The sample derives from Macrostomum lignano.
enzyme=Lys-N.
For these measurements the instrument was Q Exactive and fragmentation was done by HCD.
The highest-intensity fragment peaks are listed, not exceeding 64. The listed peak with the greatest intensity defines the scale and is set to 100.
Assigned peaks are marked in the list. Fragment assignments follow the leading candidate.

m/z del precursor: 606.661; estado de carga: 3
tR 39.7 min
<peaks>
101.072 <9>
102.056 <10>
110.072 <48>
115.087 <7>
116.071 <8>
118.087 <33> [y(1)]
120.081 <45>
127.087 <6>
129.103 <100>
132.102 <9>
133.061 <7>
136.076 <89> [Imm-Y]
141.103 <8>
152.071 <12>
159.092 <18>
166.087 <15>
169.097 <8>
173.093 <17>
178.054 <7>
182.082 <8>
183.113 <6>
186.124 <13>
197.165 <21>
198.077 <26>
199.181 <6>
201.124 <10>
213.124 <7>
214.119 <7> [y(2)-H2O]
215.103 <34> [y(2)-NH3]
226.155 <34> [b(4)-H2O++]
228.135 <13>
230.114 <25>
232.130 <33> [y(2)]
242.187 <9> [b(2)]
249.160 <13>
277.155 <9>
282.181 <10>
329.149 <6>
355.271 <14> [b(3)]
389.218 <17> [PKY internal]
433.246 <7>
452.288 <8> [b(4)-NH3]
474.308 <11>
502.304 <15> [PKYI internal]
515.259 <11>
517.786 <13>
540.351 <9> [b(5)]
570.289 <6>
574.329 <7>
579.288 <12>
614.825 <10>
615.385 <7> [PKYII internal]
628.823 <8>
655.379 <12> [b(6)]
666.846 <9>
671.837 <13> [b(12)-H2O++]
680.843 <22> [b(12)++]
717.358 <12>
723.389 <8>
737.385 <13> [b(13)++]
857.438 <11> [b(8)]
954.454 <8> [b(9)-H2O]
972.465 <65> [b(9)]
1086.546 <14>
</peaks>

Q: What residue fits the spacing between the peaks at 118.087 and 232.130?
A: Subtraction gives 114.043, which matches the residue mass of asparagine (N) (114.043).

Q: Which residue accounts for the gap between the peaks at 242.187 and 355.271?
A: The step is 113.084; leucine or isoleucine (L/I) has residue mass 113.084 and matches it.

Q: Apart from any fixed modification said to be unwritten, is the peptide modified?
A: No.

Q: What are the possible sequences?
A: KIINADSDDPKYIINV 0.99